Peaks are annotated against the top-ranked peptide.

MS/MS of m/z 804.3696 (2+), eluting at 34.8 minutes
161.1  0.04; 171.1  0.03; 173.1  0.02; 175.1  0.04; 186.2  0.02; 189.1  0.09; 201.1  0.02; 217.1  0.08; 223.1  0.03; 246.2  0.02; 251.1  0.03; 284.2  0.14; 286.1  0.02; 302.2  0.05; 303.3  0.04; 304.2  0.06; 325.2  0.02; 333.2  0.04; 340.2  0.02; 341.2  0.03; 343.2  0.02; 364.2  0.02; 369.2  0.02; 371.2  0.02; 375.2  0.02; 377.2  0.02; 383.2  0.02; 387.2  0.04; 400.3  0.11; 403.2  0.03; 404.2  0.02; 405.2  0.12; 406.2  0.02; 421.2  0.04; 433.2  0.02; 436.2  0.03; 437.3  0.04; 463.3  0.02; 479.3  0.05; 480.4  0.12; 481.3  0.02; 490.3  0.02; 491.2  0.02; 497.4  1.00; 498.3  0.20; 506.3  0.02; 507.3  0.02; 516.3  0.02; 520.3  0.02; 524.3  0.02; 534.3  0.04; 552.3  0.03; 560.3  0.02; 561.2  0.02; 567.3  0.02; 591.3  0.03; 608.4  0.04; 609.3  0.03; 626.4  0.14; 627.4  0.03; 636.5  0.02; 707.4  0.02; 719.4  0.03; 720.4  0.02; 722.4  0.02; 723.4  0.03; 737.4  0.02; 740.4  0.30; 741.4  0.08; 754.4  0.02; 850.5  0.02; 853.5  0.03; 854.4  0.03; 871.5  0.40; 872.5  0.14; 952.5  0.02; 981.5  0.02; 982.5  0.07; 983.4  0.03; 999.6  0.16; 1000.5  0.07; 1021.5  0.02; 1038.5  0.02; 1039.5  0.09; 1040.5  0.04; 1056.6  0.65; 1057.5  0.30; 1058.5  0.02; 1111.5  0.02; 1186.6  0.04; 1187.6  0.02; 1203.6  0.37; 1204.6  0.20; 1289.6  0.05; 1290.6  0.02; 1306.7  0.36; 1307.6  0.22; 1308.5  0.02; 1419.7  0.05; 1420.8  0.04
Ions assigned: 175.1 (y1), 246.2 (y2), 303.3 (y3), 400.3 (y4), 497.4 (y5), 626.4 (y6), 740.4 (y7), 871.5 (y8), 999.6 (y9), 1056.6 (y10), 1203.6 (y11), 1306.7 (y12), 1419.7 (y13), 189.1 (b2), 302.2 (b3), 405.2 (b4), 552.3 (b5), 737.4 (b7), 1111.5 (b10), 383.2 (y4-NH3), 479.3 (y5-H2O), 480.4 (y5-NH3), 608.4 (y6-H2O), 723.4 (y7-NH3), 853.5 (y8-H2O), 854.4 (y8-NH3), 981.5 (y9-H2O), 1039.5 (y10-NH3), 1186.6 (y11-NH3), 1289.6 (y12-NH3), 171.1 (b2-H2O), 284.2 (b3-H2O), 387.2 (b4-H2O), 534.3 (b5-H2O), 591.3 (b6-H2O), 719.4 (b7-H2O), 850.5 (b8-H2O), 161.1 (a2), 377.2 (a4), 524.3 (a5), 406.2 (b4+i), 481.3 (y5-NH3+i), 498.3 (y5+i), 627.4 (y6+i), 741.4 (y7+i), 872.5 (y8+i), 1000.5 (y9+i), 1040.5 (y10-NH3+i), 1057.5 (y10+i), 1187.6 (y11-NH3+i), 1204.6 (y11+i), 1290.6 (y12-NH3+i), 1307.6 (y12+i), 1420.8 (y13+i)
Peptide matches:
  TSLCFGQMNEPPGAR, probability 0.99
Mass error: +0.9 ppm
Backbone bonds with an ion: 13 of 14
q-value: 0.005
Neutral mass: 1606.725 Da
Stretches of unproven order: T1-S2

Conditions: Conditions of this sample: organism: enrichment culture (Acetobacterium wieringae and Comamonas sp.); material: cells; medium: H2/bicarbonate minimal medium; treatment: isoprene; time: 10 days. Digestion protease: trypsin. Fragment spectra were generated by HCD and measured on Orbitrap Fusion Lumos. Low-resolution MS/MS; allow 0.5 m/z on fragment masses.